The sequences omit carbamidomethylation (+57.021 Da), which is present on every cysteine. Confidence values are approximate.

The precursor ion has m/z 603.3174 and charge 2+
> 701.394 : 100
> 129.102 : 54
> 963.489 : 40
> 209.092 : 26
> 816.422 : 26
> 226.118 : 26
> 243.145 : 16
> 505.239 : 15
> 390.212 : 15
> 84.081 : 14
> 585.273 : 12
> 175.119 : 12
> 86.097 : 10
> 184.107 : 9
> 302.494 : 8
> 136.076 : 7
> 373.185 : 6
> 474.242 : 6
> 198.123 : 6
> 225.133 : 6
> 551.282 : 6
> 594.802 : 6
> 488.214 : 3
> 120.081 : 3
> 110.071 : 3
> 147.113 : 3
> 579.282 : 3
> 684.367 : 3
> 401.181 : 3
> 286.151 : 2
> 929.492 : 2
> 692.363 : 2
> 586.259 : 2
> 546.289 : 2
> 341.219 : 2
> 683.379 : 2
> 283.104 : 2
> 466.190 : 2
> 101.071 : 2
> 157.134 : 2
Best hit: NKFDPSLTQR
Certainty: 99%
Modifications: none | Molecular formula: C52H84N16O17 | Error: +0.2 ppm | Intensity explained: 68% | Protein match: Alpha-2-antiplasmin (SERPINF2, P08697) | Protein's organism: Homo sapiens | Neutral mass: 1204.620 Da | Order not fixed by the main ion series: P5-Q9
Identified fragments: 84.081 (imm K-NH3), 86.097 (imm L/I), 101.071 (imm Q), 120.081 (imm F), 175.119 (y1), 225.133 (b2-H2O), 226.118 (b2-NH3), 243.145 (b2), 286.151 (y2-NH3), 373.185 (b3-NH3), 390.212 (b3), 488.214 (b4-NH3), 505.239 (b4), 546.289 (y9 2+), 585.273 (b5-NH3), 594.802 (prec-NH3 2+), 683.379 (y6-H2O), 684.367 (y6-NH3), 701.394 (y6), 816.422 (y7), 963.489 (y8)

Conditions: Biological source: Homo sapiens. Sample details: material: depleted plasma; treatment: adalimumab; clinical group: axial spondyloarthritis, non-responder. Peptides were generated by digestion with trypsin. Data acquired on Q Exactive HF.